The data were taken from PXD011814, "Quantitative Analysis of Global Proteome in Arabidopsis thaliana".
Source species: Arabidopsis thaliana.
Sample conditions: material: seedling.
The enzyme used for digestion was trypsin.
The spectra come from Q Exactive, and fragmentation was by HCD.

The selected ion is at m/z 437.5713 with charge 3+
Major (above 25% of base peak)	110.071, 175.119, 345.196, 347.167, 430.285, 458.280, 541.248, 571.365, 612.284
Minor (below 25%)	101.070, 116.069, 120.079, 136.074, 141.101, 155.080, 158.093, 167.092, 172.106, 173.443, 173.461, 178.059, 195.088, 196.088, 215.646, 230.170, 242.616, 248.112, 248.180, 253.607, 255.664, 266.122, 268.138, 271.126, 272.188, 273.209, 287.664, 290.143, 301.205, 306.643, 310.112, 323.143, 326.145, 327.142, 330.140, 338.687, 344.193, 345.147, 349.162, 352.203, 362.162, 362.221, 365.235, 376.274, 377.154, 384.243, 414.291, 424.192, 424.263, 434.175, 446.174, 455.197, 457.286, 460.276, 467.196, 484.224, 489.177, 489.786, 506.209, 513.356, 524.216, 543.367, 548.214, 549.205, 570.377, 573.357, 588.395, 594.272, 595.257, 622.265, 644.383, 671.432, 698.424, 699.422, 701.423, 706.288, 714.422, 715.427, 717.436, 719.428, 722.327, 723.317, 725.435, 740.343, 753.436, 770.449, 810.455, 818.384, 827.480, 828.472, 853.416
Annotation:
ion	m/z
y1	175.119
y2	290.143
y3	347.167
y4	484.224
y4 2+	242.616
y5	541.248
y5 2+	271.126
y6	612.284
y6 2+	306.643
y7	740.343
b1	345.196
b2	458.280
b3	571.365
b4	699.422
b6	827.480
y1-NH3	158.093
y3-NH3	330.140
y4-NH3	467.196
y5-NH3	524.216
y6-H2O	594.272
y6-NH3	595.257
y7-H2O	722.327
y7-NH3	723.317
y7-NH3 2+	362.162
b5-NH3	753.436
b6-NH3	810.455
a2	430.285
a3	543.367
a4	671.432
int GH-CO	167.092
int GH	195.088
int AGH	266.122
int HGD	310.112
int AGHG	323.143
imm. Q	101.070
imm. H	110.071
intact tag	230.170
Possible identities:
1. (tmt)-DIIQAGHGDR, 0.99
PTMs: a TMT 6/10/11-plex tag on the N-terminus | Chemical formula: C52[13C]4H92N17[15N]O18 | Precursor mass error: -1.6 ppm | Cleavages seen: 9 of 9 | Residues the ladder does not order: none